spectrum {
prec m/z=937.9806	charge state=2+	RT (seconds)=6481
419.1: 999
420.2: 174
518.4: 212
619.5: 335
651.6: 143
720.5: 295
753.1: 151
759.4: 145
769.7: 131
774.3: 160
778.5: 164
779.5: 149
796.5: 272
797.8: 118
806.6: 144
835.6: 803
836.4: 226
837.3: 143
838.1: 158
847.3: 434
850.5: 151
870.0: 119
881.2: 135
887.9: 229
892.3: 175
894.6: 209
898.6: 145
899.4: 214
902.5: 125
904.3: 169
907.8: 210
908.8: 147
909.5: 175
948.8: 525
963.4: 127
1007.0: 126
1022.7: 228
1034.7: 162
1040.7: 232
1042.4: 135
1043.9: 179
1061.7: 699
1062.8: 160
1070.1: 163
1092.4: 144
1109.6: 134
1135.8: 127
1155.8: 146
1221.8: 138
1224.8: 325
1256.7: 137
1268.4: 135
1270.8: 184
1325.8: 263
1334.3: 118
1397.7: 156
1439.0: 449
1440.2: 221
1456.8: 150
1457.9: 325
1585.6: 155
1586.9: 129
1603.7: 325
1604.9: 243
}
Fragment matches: 518.4 -> y4 | 619.5 -> y5 | 720.5 -> y6 | 796.5 -> b7-H2O | 835.6 -> y7 | 836.4 -> y7 M+1 | 894.6 -> y15^2+ | 909.5 -> b8-H2O | 948.8 -> y8 | 1040.7 -> b9 | 1061.7 -> y9 | 1062.8 -> y9 M+1 | 1224.8 -> y10 | 1256.7 -> b11 | 1325.8 -> y11 | 1456.8 -> b13 | 1603.7 -> b14 | 1604.9 -> b14 M+1
Top candidate: SDALYTYILDTTVFPR - high, 99%
Mods: none; Elemental formula: C87H131N19O27; Calculated mass: 1873.9462 Da; Error: +0.2 ppm; Order not fixed by the main ion series: D2-Y5, P15-R16

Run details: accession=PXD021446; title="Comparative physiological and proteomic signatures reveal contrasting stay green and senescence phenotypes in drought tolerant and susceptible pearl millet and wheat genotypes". Species in the dataset: Triticum aestivum and [Pennisetum] glaucum subsp. monodii. Recorded for this sample: extract: total protein, SDS-PAGE pre-fractionated, in-gel tryptic digest. The proteins were cleaved with trypsin. Instrument: LTQ Orbitrap Elite, CID. Fragments were measured at unit resolution, so match them within 0.5 m/z.